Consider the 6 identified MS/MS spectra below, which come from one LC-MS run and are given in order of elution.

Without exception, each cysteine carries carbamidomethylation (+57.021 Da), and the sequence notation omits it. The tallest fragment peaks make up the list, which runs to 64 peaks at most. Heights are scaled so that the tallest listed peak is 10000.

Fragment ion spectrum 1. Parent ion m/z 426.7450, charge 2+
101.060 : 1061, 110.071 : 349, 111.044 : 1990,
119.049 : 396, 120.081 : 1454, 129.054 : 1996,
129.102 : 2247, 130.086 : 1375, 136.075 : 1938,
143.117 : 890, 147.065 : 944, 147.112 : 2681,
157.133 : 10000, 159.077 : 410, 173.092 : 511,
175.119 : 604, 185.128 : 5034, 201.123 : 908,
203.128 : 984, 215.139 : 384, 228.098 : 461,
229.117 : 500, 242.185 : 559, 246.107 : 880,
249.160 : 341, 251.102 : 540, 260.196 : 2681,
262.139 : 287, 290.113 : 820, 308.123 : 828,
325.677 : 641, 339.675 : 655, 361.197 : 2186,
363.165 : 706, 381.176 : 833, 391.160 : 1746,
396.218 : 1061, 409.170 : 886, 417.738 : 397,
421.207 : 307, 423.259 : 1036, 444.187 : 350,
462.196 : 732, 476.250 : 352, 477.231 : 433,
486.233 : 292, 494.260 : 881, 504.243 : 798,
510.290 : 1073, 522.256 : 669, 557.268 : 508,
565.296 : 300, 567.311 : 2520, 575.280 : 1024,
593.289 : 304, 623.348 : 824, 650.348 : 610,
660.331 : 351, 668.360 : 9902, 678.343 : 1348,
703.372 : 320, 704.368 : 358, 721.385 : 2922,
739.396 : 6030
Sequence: LATGSYLK
Match probability: 99%
Close rivals: none found
PTMs: none | Mass error: +0.2 ppm | Taxon: Dictyostelium discoideum | Stretches of unproven order: none
Ions assigned:
129.102: y1-H2O
130.086: y1-NH3
136.075: Imm-Y
147.112: y1
157.133: a2
159.077: int(TG)
173.092: int(AT)
185.128: b2
228.098: int(TGS-H2O)
242.185: y2-H2O
246.107: int(TGS)
251.102: int(SY)
260.196: y2
290.113: int(GSY-H2O)
308.123: int(GSY)
325.677: y6-H2O++
361.197: y7-H2O++
409.170: int(TGSY)
417.738: parent-H2O++
421.207: int(GSYL)
423.259: y3
510.290: y4
565.296: a6
567.311: y5
575.280: b6-H2O
593.289: b6
650.348: y6-H2O
668.360: y6
721.385: y7-H2O
739.396: y7

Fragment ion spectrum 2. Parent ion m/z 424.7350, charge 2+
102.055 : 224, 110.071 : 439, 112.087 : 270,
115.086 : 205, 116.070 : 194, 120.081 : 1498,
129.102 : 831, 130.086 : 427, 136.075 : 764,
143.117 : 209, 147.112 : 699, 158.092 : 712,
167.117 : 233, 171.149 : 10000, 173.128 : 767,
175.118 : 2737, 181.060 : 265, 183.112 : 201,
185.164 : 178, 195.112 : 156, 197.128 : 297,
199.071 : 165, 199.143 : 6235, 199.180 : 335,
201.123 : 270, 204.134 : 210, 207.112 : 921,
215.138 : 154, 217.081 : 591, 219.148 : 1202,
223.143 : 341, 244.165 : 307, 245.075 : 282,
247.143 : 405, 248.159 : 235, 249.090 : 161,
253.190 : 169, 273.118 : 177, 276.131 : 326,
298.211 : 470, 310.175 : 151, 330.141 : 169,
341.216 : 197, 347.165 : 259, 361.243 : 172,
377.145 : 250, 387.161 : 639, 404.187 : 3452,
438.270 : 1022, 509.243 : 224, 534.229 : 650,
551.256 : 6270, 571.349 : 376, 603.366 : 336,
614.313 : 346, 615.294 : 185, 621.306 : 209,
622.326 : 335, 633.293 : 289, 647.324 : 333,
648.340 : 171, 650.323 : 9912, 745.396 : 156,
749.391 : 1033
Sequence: VVVFGGDR
Match probability: 99%
Close rivals: none found
PTMs: none | Mass error: +0.3 ppm | Taxon: Dictyostelium discoideum | Stretches of unproven order: G6-D7
Ions assigned:
112.087: Imm-R-NH3
120.081: Imm-F
158.092: y1-NH3
171.149: a2
175.118: y1
199.143: b2
219.148: int(VF-CO)
247.143: int(VF)
273.118: y2-NH3
276.131: y5++
298.211: b3
330.141: y3-NH3
347.165: y3
377.145: int(FGGD)
387.161: y4-NH3
404.187: y4
534.229: y5-NH3
551.256: y5
633.293: y6-NH3
650.323: y6
749.391: y7

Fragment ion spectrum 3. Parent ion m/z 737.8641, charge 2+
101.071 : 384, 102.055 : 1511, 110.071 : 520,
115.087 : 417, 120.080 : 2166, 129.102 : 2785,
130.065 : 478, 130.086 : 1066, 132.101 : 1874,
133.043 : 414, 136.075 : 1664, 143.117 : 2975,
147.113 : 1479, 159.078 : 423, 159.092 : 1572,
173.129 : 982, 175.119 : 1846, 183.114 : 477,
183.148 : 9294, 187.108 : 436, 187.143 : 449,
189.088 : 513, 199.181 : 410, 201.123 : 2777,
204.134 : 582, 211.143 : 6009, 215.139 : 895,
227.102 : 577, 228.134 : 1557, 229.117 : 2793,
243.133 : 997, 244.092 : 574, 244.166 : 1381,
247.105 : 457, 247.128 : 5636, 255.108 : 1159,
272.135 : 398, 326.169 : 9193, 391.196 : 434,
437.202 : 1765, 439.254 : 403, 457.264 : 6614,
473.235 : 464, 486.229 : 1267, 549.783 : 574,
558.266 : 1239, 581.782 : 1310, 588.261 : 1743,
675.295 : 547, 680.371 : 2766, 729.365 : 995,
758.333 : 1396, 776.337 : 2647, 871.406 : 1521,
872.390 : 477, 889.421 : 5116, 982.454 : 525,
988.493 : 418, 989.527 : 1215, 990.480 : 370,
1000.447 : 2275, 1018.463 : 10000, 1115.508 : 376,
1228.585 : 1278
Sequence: KTDQDSTIEPIDL
Match probability: 99%
Close rivals: none found
PTMs: none | Mass error: -4.2 ppm | Taxon: Dictyostelium discoideum | Stretches of unproven order: K1-Q4
Ions assigned:
101.071: Imm-Q
102.055: Imm-E
132.101: y1
183.148: int(PI-CO)
187.143: int(TI-CO)
189.088: int(ST)
211.143: int(PI)
215.139: int(TI)
227.102: int(EP)
229.117: y2-H2O
243.133: int(IE)
244.092: int(DQ)
247.128: y2
326.169: int(PID)
439.254: y4-H2O
457.264: y4
473.235: b4
558.266: b10++
588.261: b5
675.295: b6
758.333: b7-H2O
776.337: b7
871.406: b8-H2O
872.390: b8-NH3
889.421: b8
1000.447: b9-H2O
1018.463: b9
1115.508: b10

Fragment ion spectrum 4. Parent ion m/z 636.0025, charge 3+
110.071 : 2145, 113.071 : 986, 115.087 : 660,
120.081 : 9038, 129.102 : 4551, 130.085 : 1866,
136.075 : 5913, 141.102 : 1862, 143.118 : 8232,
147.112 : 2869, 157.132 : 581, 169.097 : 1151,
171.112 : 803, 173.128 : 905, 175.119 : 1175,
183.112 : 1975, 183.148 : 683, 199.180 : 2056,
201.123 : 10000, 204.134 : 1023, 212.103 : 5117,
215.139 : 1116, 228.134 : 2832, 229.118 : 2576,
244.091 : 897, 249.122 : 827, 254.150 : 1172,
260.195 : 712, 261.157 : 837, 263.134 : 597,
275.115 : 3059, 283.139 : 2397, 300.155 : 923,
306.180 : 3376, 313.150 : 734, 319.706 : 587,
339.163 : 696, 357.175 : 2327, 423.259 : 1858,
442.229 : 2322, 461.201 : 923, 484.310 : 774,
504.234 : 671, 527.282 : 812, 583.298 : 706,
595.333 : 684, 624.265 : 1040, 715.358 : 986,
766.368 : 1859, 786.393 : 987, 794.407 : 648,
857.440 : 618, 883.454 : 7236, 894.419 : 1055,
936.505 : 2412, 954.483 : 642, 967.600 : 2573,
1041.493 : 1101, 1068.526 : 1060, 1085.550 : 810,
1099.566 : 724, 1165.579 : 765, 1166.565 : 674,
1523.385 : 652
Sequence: LNELGLTPNAPAYEYLK
Match probability: 99%
Close rivals: none found
PTMs: none | Mass error: -1.4 ppm | Taxon: Dictyostelium discoideum | Stretches of unproven order: L1-N2, L4-G5, L6-T7, Y13-E14
Ions assigned:
129.102: y1-H2O
130.085: y1-NH3
136.075: Imm-Y
147.112: y1
228.134: b2
260.195: y2
283.139: int(PNA)
300.155: int(ELG)
313.150: int(TPN)
339.163: b3-H2O
357.175: b3
423.259: y3
442.229: y7++
461.201: int(PAYE)
527.282: b5
583.298: y10++
624.265: int(PAYEY)
715.358: y5
786.393: y6
883.454: y7
954.483: y8
1068.526: y9
1165.579: y10

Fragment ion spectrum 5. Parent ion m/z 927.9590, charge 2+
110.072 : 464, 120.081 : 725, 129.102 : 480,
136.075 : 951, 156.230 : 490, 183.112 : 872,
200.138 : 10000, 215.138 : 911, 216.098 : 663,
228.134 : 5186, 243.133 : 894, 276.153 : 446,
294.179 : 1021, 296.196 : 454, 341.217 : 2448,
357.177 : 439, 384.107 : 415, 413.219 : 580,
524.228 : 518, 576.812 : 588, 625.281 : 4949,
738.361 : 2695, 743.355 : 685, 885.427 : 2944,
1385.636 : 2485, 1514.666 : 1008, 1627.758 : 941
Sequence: NILESGENIFITDDFK
Match probability: 99%
Close rivals: none found
PTMs: none | Mass error: -0.7 ppm | Taxon: Dictyostelium discoideum | Stretches of unproven order: N1-I2, S5-E7, N8-I9, F15-K16
Ions assigned:
120.081: Imm-F
129.102: y1-H2O
200.138: a2
215.138: int(IT)
228.134: b2
243.133: int(LE)
294.179: y2
341.217: b3
357.177: int(ENI)
524.228: y4
625.281: y5
738.361: y6
743.355: b7
885.427: y7
1385.636: y12
1514.666: y13
1627.758: y14

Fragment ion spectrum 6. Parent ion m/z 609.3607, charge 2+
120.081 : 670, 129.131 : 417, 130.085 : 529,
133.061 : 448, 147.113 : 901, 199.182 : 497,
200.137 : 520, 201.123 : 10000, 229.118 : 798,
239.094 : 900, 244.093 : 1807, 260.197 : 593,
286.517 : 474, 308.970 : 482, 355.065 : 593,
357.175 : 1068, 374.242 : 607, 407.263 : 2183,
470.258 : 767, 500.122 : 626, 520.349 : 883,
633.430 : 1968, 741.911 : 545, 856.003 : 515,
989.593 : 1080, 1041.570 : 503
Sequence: DINEILIFLK
Match probability: 99%
Close rivals: none found
PTMs: none | Mass error: +0.1 ppm | Stretches of unproven order: D1-I2, N3-I5
Ions assigned:
120.081: Imm-F
130.085: y1-NH3
147.113: y1
201.123: a2
229.118: b2
244.093: int(NE)
260.197: y2
357.175: int(INE)
374.242: int(LIF)
407.263: y3
470.258: int(INEI)
520.349: y4
633.430: y5
989.593: y8

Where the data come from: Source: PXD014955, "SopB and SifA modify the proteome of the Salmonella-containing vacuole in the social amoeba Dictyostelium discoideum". The study covers Dictyostelium discoideum and Salmonella enterica subsp. enterica serovar Typhimurium str. 14028S. The study asks how the Salmonella Typhimurium effectors SopB and SifA remodel the Salmonella-containing vacuole in the amoeba Dictyostelium discoideum. Fractions enriched in the vacuoles were isolated from amoebae infected with wild-type, sopB or sifA bacteria and analysed by gel-fractionated shotgun proteomics. Sample conditions: fraction: gel slice 3. enzyme=trypsin. Spectra were recorded on Q Exactive using HCD fragmentation.